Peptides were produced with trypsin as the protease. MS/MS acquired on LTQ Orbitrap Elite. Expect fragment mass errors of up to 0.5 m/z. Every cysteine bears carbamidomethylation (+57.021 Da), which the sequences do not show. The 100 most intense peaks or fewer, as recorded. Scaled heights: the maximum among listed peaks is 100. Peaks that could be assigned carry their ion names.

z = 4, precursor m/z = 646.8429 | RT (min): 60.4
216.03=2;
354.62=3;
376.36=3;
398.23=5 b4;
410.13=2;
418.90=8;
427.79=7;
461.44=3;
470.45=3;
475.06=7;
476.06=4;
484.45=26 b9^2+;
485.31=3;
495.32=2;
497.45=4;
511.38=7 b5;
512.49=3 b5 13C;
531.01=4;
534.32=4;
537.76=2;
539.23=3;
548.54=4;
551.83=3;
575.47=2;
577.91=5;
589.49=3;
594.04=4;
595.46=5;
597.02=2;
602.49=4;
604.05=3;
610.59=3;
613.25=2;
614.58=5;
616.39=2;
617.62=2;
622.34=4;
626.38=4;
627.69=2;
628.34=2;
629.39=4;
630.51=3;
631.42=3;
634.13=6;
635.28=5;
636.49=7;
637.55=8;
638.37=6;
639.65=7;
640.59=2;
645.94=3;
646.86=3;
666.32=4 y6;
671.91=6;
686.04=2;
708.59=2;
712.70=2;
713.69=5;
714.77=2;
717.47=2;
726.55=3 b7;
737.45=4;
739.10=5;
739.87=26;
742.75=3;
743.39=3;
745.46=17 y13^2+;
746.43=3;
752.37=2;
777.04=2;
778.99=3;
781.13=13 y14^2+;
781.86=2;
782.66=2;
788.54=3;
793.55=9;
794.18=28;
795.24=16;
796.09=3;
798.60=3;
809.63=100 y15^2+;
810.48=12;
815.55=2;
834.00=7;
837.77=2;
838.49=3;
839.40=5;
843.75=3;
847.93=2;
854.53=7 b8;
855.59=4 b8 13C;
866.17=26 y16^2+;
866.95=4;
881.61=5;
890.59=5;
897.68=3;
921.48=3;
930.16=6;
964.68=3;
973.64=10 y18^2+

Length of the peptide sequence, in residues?
The peptide has 24 residues.

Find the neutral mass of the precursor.
Neutral mass: 2583.342 Da; formula: (m/z − 1.00728) × 4.

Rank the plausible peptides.
1. RIGALQSQLGAFAYDLVDPHEVGK (0.99)

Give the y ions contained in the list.
y6, y13, y14, y15, y16 and y18.

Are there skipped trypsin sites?
Missed sites: 1, after R1.

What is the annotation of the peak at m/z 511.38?
The signal at m/z 511.38 is annotated b5: the first 5 residues (RIGAL), charge 1+.